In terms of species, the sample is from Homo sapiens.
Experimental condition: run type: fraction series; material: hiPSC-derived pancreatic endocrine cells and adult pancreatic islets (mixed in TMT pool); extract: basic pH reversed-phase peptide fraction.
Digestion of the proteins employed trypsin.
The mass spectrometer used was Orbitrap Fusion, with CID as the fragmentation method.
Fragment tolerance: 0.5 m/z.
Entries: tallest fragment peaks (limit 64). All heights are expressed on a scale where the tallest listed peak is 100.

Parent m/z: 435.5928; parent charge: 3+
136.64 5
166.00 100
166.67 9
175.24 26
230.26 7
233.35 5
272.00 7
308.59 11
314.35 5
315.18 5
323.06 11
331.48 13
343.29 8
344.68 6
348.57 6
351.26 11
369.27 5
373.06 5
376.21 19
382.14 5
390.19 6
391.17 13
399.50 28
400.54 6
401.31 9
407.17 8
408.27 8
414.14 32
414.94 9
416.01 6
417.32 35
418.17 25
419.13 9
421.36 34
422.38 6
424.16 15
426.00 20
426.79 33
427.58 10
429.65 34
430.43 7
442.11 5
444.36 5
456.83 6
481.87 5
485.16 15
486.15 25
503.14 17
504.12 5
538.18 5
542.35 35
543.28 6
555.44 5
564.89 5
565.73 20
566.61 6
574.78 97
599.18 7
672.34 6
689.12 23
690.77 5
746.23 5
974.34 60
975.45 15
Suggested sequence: [TMT6plex]-LAQFIGN[Deamidated]RR
Confidence in the match: 0.99
Mods: a TMT 6/10/11-plex tag on the N-terminus and deamidation on N7
Formula: C55[13C]4H98N17[15N]O15
Theoretical neutral mass: 1303.7564 Da
Precursor mass error: +0.2 ppm
Explained intensity: 47%
Cleavages seen: 7 of 8
From protein: Nucleolar protein 56 (NOP56, O00567)
Location: 213-221
Observed mass: 1303.757 Da
Residues the ladder does not order: G6-N7
Ion assignments: 175.24 is y1 +R | 166.00 is y2²⁺ +R | 503.14 is y4 +GN[Deamidated] | 308.59 is y5²⁺ +I | 382.14 is y6²⁺ +F | 481.87 is y8²⁺ +AQ | 343.29 is b1 +[TMT6plex]-L | 414.14 is b2 +A | 542.35 is b3 +Q | 689.12 is b4 +F | 974.34 is b7 +IGN[Deamidated] | 565.73 is b8²⁺ +R | 486.15 is y4-NH3 | 421.36 is b6-H2O²⁺ | 429.65 is p-H2O³⁺ | 414.94 is b2+i | 504.12 is y4+i | 543.28 is b3+i | 975.45 is b7+i